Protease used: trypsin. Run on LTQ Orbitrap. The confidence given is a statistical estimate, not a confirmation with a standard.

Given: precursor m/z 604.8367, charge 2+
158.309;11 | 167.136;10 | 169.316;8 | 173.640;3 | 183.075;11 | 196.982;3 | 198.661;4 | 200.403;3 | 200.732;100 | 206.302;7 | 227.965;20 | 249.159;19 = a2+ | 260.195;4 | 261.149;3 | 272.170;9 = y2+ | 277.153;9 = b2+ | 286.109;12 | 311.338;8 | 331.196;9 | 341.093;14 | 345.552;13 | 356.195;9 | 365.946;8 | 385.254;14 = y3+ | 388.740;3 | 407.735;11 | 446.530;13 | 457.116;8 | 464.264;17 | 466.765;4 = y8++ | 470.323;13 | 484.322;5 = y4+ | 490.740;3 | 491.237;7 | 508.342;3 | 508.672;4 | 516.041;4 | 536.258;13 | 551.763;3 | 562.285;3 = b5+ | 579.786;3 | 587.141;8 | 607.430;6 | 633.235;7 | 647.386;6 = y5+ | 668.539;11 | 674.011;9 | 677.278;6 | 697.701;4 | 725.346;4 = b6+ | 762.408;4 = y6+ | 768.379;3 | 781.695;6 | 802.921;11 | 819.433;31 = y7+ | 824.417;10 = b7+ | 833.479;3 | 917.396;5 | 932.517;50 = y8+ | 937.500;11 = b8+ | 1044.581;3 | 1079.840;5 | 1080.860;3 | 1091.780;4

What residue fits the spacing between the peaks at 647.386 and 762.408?
For a gap of 115.022, the match is aspartate (D), with residue mass 115.027.

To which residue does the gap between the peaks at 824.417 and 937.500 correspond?
The separation is 113.083, consistent with leucine or isoleucine (L/I) at residue mass 113.084.

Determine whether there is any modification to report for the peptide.
No, there is none to report.

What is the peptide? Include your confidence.
#1 IYIGDYVLPR (99%)

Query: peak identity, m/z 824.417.
The peak at m/z 824.417 is b7+: the first 7 residues (IYIGDYV), charge 1+.